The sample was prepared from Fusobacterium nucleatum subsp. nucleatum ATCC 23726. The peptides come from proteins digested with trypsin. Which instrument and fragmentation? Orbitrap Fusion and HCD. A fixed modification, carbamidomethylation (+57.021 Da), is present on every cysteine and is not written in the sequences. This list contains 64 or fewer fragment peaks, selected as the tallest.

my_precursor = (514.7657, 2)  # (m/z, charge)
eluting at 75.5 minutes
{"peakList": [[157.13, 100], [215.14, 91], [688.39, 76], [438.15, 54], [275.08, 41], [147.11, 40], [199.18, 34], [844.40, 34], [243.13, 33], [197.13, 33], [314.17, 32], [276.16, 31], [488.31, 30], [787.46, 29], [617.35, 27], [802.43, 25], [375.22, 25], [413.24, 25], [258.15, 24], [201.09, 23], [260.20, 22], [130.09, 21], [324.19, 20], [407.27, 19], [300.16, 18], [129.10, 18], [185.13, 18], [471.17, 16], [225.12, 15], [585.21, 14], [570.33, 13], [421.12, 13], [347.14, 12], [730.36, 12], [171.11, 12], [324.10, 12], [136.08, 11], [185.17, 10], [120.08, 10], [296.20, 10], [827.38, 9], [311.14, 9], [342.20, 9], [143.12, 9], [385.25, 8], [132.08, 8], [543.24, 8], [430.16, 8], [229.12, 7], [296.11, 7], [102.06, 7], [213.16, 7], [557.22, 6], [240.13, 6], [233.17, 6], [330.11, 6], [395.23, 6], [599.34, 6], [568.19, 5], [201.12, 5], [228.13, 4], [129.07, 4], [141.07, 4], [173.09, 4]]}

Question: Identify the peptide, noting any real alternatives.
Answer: ALNCYFIK
How sure: 99%

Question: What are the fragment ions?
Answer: [(120.08, "immonium F"), (129.10, "y1-H2O"), (130.09, "y1-NH3"), (136.08, "immonium Y"), (147.11, "y1"), (157.13, "a2"), (185.13, "b2"), (260.20, "y2"), (407.27, "y3"), (438.15, "int. NCY"), (471.17, "int. CYF"), (570.33, "y4"), (585.21, "int. NCYF"), (730.36, "y5"), (827.38, "y6-NH3"), (844.40, "y6")]
Looks chimeric with: LIGGAEDILK (2+), giving y4 488.31, y5 617.35, y6 688.39, y8 802.43